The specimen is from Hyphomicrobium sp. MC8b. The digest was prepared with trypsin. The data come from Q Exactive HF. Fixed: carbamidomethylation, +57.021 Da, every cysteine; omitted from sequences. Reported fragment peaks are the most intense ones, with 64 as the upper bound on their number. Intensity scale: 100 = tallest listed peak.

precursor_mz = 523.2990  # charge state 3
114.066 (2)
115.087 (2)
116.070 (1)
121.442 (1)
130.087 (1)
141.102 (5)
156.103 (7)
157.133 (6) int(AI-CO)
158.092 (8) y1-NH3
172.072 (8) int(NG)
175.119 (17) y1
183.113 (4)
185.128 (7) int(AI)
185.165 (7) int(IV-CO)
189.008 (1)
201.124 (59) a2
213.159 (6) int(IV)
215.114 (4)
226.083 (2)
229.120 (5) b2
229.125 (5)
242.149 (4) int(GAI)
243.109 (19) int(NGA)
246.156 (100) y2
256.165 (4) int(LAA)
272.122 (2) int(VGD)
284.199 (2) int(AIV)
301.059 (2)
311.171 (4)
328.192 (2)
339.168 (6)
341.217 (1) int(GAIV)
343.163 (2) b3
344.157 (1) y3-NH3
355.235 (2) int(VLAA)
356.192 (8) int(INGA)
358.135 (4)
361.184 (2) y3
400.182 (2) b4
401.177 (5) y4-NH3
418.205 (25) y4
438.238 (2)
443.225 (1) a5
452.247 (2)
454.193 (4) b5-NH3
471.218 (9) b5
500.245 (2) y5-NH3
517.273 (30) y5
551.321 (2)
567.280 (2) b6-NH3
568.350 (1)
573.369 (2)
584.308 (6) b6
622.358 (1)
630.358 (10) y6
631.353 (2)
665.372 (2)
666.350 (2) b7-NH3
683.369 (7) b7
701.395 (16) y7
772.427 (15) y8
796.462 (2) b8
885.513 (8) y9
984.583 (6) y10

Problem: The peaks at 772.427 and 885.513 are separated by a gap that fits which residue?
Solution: Gap of 113.086 observed, consistent with residue mass 113.084 for leucine or isoleucine (L/I).

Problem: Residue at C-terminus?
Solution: Arginine, i.e. R.

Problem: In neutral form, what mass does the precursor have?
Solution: Subtract 1.00728 from the m/z and multiply the result by 3: 1566.875 Da.

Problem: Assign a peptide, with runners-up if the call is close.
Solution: DINGAIVLAAIVGDAR
Probability correct: 99%

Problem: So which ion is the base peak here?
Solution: The ion at m/z 246.156 is y2, corresponding to the last 2 residues (AR), charge 1+.

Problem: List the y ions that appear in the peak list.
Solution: y1, y2, y3, y4, y5, y6, y7, y8, y9 and y10.